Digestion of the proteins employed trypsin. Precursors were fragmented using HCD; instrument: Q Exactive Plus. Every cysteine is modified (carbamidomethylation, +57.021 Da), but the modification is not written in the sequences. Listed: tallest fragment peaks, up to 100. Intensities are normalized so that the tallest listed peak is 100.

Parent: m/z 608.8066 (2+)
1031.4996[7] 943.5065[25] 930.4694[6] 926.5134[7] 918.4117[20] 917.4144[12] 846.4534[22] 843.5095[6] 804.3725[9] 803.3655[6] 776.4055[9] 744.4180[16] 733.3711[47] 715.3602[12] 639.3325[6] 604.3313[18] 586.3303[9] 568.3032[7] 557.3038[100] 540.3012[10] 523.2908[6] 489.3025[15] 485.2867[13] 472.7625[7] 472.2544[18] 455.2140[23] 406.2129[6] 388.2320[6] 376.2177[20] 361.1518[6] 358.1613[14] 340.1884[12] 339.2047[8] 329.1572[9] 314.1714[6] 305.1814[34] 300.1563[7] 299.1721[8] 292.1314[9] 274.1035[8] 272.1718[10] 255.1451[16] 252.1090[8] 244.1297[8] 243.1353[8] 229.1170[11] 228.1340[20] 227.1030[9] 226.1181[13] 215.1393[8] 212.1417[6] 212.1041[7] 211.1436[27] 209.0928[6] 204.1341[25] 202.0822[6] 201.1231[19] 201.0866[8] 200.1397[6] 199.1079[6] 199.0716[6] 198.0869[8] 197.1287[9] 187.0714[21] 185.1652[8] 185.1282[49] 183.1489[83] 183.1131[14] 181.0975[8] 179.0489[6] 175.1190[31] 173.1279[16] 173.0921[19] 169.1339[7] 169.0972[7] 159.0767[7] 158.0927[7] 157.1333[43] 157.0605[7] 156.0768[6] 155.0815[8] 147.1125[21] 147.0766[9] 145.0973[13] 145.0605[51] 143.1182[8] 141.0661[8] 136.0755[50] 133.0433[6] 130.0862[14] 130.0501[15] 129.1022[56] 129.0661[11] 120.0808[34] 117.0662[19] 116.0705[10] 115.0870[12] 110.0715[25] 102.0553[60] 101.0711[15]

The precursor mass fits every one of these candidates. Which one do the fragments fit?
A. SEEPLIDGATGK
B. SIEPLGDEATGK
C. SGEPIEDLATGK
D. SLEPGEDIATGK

C, which is SGEPIEDLATGK.

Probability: 99%
Peak assignments: 102.0553 = Imm-E, 117.0662 = a2, 129.1022 = y1-H2O, 130.0862 = y1-NH3, 145.0605 = b2, 147.1125 = y1, 204.1341 = y2, 274.1035 = b3, 300.1563 = int. DLA, 305.1814 = y3, 340.1884 = int. EPI, 358.1613 = int. IED, 376.2177 = y4, 455.2140 = int. PIED, 472.2544 = y9++, 489.3025 = y5, 604.3313 = y6, 639.3325 = int. PIEDLA, 715.3602 = y7-H2O, 733.3711 = y7, 846.4534 = y8, 943.5065 = y9